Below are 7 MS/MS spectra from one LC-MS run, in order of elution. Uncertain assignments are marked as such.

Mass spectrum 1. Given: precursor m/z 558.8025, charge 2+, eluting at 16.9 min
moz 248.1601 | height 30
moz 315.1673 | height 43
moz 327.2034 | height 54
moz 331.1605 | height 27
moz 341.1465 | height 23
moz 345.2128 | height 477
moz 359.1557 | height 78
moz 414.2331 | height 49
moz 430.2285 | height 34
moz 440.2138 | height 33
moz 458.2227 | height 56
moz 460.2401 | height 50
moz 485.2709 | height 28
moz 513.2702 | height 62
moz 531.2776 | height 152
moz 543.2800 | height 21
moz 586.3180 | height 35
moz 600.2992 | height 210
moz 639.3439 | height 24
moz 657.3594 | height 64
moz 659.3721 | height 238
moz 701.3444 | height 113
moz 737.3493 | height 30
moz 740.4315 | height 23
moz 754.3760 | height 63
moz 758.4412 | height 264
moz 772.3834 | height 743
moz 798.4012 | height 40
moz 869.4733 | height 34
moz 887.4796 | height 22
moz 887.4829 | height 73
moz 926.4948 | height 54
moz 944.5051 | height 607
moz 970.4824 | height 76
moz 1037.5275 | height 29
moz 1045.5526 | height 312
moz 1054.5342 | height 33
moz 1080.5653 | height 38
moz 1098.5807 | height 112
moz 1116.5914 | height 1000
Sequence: ATGEVKADPTK
Chance of being right: 0.99
Modified residues: none; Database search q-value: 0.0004; Species: Chryseobacterium nematophagum
Fragment ions: [(1116.5914, "prec+"), (772.3834, "b8+"), (944.5051, "y9+"), (345.2128, "y3+"), (1045.5526, "y10+"), (758.4412, "y7+"), (659.3721, "y6+"), (531.2776, "y5+"), (359.1557, "b4+"), (970.4824, "b10+"), (887.4829, "y8+"), (657.3594, "b7+"), (754.3760, "b8-H2O+"), (513.2702, "y5-H2O+"), (458.2227, "b5+"), (926.4948, "y9-H2O+"), (327.2034, "y3-H2O+"), (460.2401, "y4+"), (414.2331, "GEVK internal"), (315.1673, "KAD internal"), (586.3180, "b6+"), (869.4733, "y8-H2O+"), (430.2285, "a5+"), (440.2138, "b5-H2O+"), (248.1601, "y2+"), (331.1605, "a4+"), (639.3439, "b7-H2O+"), (341.1465, "b4-H2O+"), (740.4315, "y7-H2O+")]

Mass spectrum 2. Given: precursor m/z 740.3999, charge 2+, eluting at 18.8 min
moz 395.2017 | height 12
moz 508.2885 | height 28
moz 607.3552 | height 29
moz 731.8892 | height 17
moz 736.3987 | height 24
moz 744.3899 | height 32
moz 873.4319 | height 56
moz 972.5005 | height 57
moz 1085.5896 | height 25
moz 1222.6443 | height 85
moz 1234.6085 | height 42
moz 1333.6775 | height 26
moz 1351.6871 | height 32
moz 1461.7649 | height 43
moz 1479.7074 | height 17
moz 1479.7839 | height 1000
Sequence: KEHLVEAT[Dehydrated]NTEVK
Chance of being right: 0.35
Competing matches: KEHLVEATNT[Dehydrated]EVK (0.35); KEHLVEATNTE[Dehydrated]VK (0.15)
Fragment ions (best match): [(1479.7839, "prec+"), (1222.6443, "y11+"), (972.5005, "y9+"), (873.4319, "y8+"), (1234.6085, "b11+"), (1351.6871, "y12+"), (744.3899, "y7+"), (607.3552, "b5+"), (508.2885, "b4+"), (1333.6775, "b12+"), (1085.5896, "y10+"), (736.3987, "b6+"), (395.2017, "b3+")]

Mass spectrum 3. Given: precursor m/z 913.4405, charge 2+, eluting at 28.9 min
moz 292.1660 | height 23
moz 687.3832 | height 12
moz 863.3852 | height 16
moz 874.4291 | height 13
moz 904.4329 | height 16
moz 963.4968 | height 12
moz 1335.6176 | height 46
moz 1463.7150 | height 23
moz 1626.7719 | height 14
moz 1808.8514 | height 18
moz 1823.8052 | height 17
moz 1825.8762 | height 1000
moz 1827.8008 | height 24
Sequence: AQYKPVFEGNDSTQNK
Chance of being right: 0.90
Modified residues: none; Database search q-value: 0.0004
Fragment ions: [(1825.8762, "prec+"), (1335.6176, "y12+"), (1463.7150, "y13+"), (863.3852, "y8+"), (904.4329, "prec-H2O++"), (1626.7719, "y14+"), (687.3832, "b6+"), (963.4968, "b8+")]

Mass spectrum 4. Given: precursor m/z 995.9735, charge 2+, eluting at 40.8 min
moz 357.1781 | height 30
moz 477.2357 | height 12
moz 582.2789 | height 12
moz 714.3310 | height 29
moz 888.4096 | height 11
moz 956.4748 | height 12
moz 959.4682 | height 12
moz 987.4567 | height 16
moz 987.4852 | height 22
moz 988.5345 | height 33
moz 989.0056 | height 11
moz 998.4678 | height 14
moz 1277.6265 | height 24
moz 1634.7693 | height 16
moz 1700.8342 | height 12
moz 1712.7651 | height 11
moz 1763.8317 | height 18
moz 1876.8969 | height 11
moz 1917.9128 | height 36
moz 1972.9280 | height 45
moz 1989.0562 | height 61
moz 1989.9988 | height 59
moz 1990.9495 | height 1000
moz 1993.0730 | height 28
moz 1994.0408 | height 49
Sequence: NLEIEN[Deamidated]NKFYFTSENK
Chance of being right: 0.85
Competing matches: something unlisted (0.15)
Modified residues: deamidation on N6; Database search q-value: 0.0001
Fragment ions: [(1990.9495, "prec+"), (357.1781, "b3+"), (714.3310, "b6+"), (1277.6265, "y10+"), (1763.8317, "y14+"), (987.4567, "prec-NH3++"), (1634.7693, "y13+"), (477.2357, "y4+"), (582.2789, "y9++"), (956.4748, "b8+"), (888.4096, "y7+"), (1876.8969, "y15+"), (1712.7651, "b14-H2O+")]

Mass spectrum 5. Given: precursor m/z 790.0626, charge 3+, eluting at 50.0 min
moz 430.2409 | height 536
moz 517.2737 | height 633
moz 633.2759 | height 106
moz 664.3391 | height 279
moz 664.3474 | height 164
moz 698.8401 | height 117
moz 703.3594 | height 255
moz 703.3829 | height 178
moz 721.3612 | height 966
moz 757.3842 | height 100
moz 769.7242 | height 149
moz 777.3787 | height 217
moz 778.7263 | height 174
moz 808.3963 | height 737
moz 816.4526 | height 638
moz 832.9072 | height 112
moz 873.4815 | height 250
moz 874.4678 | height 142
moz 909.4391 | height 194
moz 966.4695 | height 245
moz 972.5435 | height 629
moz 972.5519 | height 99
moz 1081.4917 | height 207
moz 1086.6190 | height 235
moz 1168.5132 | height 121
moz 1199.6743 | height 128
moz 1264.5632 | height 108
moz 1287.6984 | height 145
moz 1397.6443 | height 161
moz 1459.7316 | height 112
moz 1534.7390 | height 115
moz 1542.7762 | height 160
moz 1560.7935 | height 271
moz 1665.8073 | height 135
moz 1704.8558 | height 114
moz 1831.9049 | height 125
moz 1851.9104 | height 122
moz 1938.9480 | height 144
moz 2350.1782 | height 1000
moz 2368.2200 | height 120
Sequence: KFENALIGVLN[Deamidated]SDGTSGFSPASR
Chance of being right: 0.35
Competing matches: KFENALIGVIN[Deamidated]SDGTSGFSPASR (0.20); something unlisted (0.45)
Fragment ions (best match): [(721.3612, "y7+"), (808.3963, "y8+"), (816.4526, "b7+"), (517.2737, "y5+"), (430.2409, "y4+"), (664.3391, "y6+"), (1560.7935, "b15+"), (703.3594, "y7-H2O+"), (873.4815, "b8+"), (966.4695, "y10+"), (1081.4917, "y11+"), (909.4391, "y9+"), (703.3829, "b6+"), (1542.7762, "b15-H2O+"), (1287.6984, "b12+"), (1938.9480, "b19+"), (1665.8073, "y17+"), (1831.9049, "y19-H2O+"), (1851.9104, "b18+"), (1168.5132, "y12+"), (1704.8558, "b17+"), (1459.7316, "b14+"), (633.2759, "y13-H2O++"), (972.5519, "b9+")]

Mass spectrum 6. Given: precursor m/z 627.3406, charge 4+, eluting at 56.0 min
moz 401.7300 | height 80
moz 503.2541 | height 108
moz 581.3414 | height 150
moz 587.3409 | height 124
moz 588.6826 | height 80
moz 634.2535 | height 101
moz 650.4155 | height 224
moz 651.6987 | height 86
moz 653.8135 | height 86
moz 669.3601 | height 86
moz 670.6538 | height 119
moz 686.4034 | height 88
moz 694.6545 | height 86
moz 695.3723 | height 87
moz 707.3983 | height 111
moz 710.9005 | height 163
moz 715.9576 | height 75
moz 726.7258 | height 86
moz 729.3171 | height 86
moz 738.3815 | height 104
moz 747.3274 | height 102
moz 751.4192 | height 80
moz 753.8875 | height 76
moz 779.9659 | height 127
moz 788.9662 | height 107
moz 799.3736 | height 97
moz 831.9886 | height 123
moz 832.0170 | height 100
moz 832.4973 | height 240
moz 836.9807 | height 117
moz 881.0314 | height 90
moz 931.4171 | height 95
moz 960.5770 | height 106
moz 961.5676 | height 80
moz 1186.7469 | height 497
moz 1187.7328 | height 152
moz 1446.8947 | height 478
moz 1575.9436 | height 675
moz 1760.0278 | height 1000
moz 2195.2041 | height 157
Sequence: EFLQ[Deamidated]NNPSEFILLSIKKEDLK
Chance of being right: 0.35
Competing matches: EFLQNN[Deamidated]PSEFILLSIKKEDLK (0.30); EFLQN[Deamidated]NPSEFILLSIKKEDLK (0.25); something unlisted (0.10)
Fragment ions (best match): [(1760.0278, "y15+"), (1575.9436, "y13+"), (1186.7469, "y10+"), (1446.8947, "y12+"), (832.4973, "y14++ isotope"), (650.4155, "y11++"), (779.9659, "y13-NH3++"), (587.3409, "y15+++"), (831.9886, "y14++"), (960.5770, "y8+"), (747.3274, "b6+"), (931.4171, "b8+"), (729.3171, "b6-H2O+")]

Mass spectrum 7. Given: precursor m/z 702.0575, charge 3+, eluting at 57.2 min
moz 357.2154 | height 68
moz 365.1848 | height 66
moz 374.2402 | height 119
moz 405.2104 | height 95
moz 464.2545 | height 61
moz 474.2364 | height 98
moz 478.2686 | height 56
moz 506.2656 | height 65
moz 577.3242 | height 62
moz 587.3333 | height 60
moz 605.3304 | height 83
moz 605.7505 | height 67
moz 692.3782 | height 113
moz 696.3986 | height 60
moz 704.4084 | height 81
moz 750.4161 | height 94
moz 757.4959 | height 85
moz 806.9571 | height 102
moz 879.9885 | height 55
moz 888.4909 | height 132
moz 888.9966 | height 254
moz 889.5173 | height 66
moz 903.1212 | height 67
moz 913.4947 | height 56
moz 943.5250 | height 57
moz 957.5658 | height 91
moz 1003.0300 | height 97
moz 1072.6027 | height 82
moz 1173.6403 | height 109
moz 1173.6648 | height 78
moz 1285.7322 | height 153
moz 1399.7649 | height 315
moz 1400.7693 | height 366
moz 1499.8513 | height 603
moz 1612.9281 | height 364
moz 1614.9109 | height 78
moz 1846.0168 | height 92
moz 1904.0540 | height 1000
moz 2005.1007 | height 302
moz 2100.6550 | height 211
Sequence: VTGAYLVNITDEAGKVVLNK
Chance of being right: 0.99
Modified residues: none; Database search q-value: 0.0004; Species: Chryseobacterium nematophagum
Fragment ions: [(1904.0540, "y18+"), (1499.8513, "y14+"), (1400.7693, "y13+"), (1612.9281, "y15+"), (2005.1007, "y19+"), (888.9966, "y16++ isotope"), (888.4909, "y16++"), (374.2402, "y3+"), (692.3782, "y13-NH3++"), (1173.6403, "y11+"), (806.9571, "y15++"), (474.2364, "b5-H2O+"), (750.4161, "y14++"), (957.5658, "y9+"), (757.4959, "y7+"), (605.3304, "b6+"), (1072.6027, "y10+"), (704.4084, "b7+"), (357.2154, "y3-NH3+"), (587.3333, "y11++"), (943.5250, "y18-H2O++"), (913.4947, "b18-H2O++"), (879.9885, "y16-NH3++")]

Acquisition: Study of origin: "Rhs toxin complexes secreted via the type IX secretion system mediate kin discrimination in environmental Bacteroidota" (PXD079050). The sample is from Chryseobacterium nematophagum. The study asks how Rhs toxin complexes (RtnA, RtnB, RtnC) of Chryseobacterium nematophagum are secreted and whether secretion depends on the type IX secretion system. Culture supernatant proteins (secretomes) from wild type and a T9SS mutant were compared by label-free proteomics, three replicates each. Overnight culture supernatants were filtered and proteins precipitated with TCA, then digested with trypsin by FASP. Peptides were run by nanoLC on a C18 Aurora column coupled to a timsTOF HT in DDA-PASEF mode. Sample conditions: material: culture supernatant (secreted proteins); genotype: wild type; time: overnight culture; extract: TCA precipitation. Digestion enzyme: trypsin. Acquisition instrument: timsTOF HT.